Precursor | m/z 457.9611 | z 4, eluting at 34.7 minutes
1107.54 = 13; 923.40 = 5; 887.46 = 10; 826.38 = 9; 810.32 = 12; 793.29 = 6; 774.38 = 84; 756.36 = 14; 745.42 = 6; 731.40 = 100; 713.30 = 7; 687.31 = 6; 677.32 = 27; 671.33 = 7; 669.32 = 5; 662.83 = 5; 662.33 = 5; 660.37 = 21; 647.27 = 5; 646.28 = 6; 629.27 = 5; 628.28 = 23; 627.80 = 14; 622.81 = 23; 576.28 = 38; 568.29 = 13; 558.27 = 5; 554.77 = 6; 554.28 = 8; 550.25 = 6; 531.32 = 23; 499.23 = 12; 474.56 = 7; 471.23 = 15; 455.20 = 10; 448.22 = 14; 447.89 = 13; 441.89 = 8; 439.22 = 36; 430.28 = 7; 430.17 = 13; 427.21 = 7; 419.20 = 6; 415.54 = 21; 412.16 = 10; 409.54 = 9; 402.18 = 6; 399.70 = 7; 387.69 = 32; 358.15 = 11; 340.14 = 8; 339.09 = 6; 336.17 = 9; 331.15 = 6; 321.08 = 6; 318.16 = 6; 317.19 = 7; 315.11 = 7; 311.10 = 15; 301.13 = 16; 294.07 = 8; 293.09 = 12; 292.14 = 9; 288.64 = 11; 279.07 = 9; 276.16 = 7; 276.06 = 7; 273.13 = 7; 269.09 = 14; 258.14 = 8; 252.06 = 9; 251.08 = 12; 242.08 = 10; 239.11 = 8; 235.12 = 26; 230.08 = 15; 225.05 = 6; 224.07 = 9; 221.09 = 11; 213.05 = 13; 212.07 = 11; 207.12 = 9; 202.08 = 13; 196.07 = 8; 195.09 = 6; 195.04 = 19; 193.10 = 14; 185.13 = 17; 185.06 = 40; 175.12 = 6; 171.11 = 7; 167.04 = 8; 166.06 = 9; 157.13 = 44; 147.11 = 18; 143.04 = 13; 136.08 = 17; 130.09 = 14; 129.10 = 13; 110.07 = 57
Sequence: DNGSNPHGYLPTHYEK
Chance of being right: 99%
Modifications: none
Theoretical neutral mass: 1827.8176 Da
Share of listed intensity explained: 49%
Cleavages seen: 11 of 15
Neutral mass: 1827.815 Da
Stretches of unproven order: D1-N2, G3-N5, G8-Y9
Ion assignments: 110.07 H immonium, 129.10 y1-H2O, 130.09 y1-NH3, 136.08 Y immonium, 147.11 y1, 202.08 a2, 212.07 b2-H2O, 213.05 b2-NH3, 230.08 b2, 258.14 y2-H2O, 269.09 b3-H2O, 276.16 y2, 288.64 y4++, 292.14 internal PHG, 318.16 internal PTH-H2O, 336.17 internal PTH, 358.15 internal HGY, 387.69 y6++, 402.18 internal THY, 412.16 internal HYE-H2O, 415.54 y10+++, 430.17 internal HYE, 439.22 y3, 447.89 y11+++, 448.22 y11+++ 13C, 455.20 internal PHGY, 471.23 internal HGYL, 499.23 internal PTHY, 554.28 y9++, 558.27 y4-H2O, 568.29 internal PHGYL, 576.28 y4, 622.81 y10++, 662.33 y11-H2O++, 662.83 y11-H2O++ 13C, 671.33 y11++, 677.32 y5, 756.36 y6-H2O, 774.38 y6, 887.46 y7, 1107.54 y9

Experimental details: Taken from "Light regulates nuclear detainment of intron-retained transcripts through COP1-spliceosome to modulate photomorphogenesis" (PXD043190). Source species: Arabidopsis thaliana. The study asks how light and the E3 ligase COP1 control intron retention and nuclear detainment of intron-retained transcripts through the spliceosome during Arabidopsis seedling photomorphogenesis. For this proteomics part, tagged dominant cop1-6 suppressor proteins (DCS1–DCS6) were immunoprecipitated from overexpression lines, and co-purified proteins were identified to define the DCS interactomes and their links to the spliceosome. Conditions of this sample: genotype: DCS3 overexpression (HA tag); treatment: immunoprecipitation bait DCS3 (HA tag). Protein digestion was performed with trypsin. Instrument and fragmentation method: Orbitrap Fusion, HCD.